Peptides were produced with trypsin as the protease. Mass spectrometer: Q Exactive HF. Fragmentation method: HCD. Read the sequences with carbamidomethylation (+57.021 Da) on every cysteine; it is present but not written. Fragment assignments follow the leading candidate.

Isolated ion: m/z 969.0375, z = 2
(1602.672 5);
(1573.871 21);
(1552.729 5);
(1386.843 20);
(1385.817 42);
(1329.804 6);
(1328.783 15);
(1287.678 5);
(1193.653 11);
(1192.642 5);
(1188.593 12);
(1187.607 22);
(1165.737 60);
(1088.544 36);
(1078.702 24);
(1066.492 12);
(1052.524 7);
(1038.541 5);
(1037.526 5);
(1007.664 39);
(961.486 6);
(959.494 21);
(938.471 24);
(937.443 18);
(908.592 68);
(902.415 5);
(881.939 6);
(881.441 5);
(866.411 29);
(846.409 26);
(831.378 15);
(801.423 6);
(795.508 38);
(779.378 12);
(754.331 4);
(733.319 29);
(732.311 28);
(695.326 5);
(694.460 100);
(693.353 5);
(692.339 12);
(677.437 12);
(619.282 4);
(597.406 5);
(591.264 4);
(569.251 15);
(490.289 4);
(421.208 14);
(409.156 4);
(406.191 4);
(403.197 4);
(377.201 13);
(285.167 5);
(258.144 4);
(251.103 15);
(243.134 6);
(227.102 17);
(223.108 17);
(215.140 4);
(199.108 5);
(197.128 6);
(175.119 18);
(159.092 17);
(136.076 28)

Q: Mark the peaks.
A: 175.119 y1+ +R | 597.406 y5+ | 694.460 y6+ +P | 795.508 y7+ +T | 908.592 y8+ +L | 1007.664 y9+ +V | 1078.702 y10+ +A | 1165.737 y11+ +S | 1328.783 y12+ +Y | 1385.817 y13+ +G | 1573.871 y15+ +GM | 251.103 b2+ +SY | 421.208 b4+ +IG | 677.437 y6-NH3+ | 403.197 b4-H2O+ | 591.264 b6-H2O+ | 754.331 b7-H2O+ | 223.108 a2+ | 197.128 internal-PV | 199.108 internal-TP | 215.140 internal-LT | 258.144 internal-SAV | 409.156 internal-GMGY | 136.076 imm. Y

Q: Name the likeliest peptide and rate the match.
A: SYIGMGYSAVLTPPVILR
Confidence: confident
Other possibilities: none

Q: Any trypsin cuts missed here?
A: None were missed.

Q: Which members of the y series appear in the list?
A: y1, y5, y6, y7, y8, y9, y10, y11, y12, y13 and y15.

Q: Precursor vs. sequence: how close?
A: The error is +5.8 ppm relative to the theoretical m/z of 969.0319.